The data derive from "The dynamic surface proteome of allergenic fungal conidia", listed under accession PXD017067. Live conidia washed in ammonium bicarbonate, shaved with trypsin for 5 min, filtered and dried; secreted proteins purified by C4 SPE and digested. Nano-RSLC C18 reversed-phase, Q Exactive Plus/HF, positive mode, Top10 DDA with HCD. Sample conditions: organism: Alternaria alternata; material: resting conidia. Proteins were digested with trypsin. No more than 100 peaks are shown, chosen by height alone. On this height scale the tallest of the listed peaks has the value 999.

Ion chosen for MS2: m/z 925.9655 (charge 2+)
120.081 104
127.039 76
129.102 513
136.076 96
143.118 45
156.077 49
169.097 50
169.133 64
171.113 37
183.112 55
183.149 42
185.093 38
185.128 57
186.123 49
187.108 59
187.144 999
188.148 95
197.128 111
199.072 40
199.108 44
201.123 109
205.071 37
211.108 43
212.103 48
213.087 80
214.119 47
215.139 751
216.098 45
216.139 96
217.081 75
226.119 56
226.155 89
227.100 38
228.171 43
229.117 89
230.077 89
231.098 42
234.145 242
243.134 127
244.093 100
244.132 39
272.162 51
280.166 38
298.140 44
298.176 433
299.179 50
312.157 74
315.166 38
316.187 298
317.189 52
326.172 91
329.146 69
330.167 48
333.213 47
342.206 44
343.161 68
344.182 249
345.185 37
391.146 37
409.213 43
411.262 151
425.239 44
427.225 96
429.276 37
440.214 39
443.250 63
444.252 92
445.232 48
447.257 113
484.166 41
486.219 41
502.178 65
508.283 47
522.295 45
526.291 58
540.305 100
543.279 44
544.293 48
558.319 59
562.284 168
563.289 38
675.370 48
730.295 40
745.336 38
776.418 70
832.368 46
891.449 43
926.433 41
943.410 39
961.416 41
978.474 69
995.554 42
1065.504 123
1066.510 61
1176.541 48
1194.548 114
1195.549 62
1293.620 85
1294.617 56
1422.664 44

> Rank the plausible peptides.
TITLEVESSDTIDNVKS 99%

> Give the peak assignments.
a2	187.14
b2	215.14
b3-18	298.18
b3	316.19
int TLE	344.18
y2	234.15
y5	562.28
b4-18	411.26
int LE	243.13
y10	1065.50
y11	1194.55
y4	447.26
b2-18	197.13
int EV-28	201.12
b5-18	540.31
a2 M+1	188.15
int TLE-18	326.17
int DN	230.08
int EV	229.12
y12	1293.62
int ES	217.08
int DTI-18	312.16
y7	776.42
y9	978.47
int DNV	329.15
int IDN	343.16
int TLEV	443.25
y11 M+1	1195.55
y10 M+1	1066.51
b5	558.32
y12 M+1	1294.62
b3 M+1	317.19
b3-18 M+1	299.18
int NV-28	186.12
int DTI	330.17
y6	675.37
int NV	214.12
y3	333.21
y13	1422.66
int LEV	342.21
int VK	228.17
y8	891.45
int EV-18	211.11
int ES-18	199.07
y5 M+1	563.29
int TLE M+1	345.19
int SSDT	391.15
b4	429.28

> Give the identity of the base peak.
The ion observed at m/z 187.144 is a2. It represents the first 2 residues (TI), charge 1+, minus CO.

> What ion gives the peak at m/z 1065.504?
Peak at m/z 1065.504, assigned y10: the last 10 residues (SSDTIDNVKS), charge 1+.

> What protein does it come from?
Polyubiquitin (AA0117_g5843, A0A177DNB5, Alternaria alternata), residues 12 to 28 (shared; other genes: 7).

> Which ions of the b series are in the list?
b2, b3, b4 and b5.